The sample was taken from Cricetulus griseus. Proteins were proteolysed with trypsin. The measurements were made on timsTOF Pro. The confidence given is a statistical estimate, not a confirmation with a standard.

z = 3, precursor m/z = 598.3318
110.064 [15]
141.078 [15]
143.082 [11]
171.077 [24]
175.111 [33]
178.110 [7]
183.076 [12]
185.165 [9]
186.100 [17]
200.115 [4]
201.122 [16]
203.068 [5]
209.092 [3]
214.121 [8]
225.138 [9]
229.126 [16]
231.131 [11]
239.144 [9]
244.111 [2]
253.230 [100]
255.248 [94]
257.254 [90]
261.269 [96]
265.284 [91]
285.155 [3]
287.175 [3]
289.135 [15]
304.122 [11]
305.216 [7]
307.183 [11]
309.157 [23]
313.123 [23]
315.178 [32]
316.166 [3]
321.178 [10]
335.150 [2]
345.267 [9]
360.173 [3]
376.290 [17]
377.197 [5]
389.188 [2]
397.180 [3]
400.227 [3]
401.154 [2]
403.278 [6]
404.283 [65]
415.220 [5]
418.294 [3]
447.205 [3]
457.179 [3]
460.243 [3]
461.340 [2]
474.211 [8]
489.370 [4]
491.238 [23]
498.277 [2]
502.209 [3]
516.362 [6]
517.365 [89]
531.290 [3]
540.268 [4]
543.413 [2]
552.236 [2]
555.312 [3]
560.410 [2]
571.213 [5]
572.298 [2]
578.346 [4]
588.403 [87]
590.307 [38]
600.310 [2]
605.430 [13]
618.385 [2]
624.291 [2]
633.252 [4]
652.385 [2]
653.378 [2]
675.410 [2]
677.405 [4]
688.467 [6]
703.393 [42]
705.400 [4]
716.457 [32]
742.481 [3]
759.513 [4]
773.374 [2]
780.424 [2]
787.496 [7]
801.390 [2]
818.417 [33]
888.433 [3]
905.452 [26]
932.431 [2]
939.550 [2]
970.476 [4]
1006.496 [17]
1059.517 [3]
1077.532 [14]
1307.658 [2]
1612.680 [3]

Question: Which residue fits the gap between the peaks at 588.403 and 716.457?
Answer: Taking the difference yields 128.054, in agreement with glutamine (Q), residue mass 128.059.

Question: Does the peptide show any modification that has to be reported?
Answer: Yes. To report: a TMTpro tag on the N-terminus.

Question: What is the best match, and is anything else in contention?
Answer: [TMTpro]-VLAQATSDLVNAMR - confident

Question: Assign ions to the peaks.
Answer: {"y(3)": 377.20, "y(4)": 491.24, "y(5)": 590.31, "y(6)": 703.39, "y(7)": 818.42, "y(8)": 905.45, "y(9)": 1006.50, "y(10)": 1077.53, "b(1)": 404.28, "b(2)": 517.37, "b(3)": 588.40, "b(4)": 716.46, "b(5)": 787.50, "y(2)-NH3": 289.14, "y(3)-NH3": 360.17, "y(4)-NH3": 474.21, "y(7)-NH3": 801.39, "y(10)-H2O": 1059.52, "a(1)": 376.29, "a(2)": 489.37, "a(3)": 560.41, "a(4)": 688.47, "int VNA": 285.16, "int SDLV": 415.22, "whole tag": 305.22}

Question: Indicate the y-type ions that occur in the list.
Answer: y3, y4, y5, y6, y7, y8, y9 and y10.

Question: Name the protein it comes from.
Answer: Talin-2 isoform X1 (Tln2, A0A9J7FSG3), residues 833 to 846 (not unique: other genes encoding it, 2).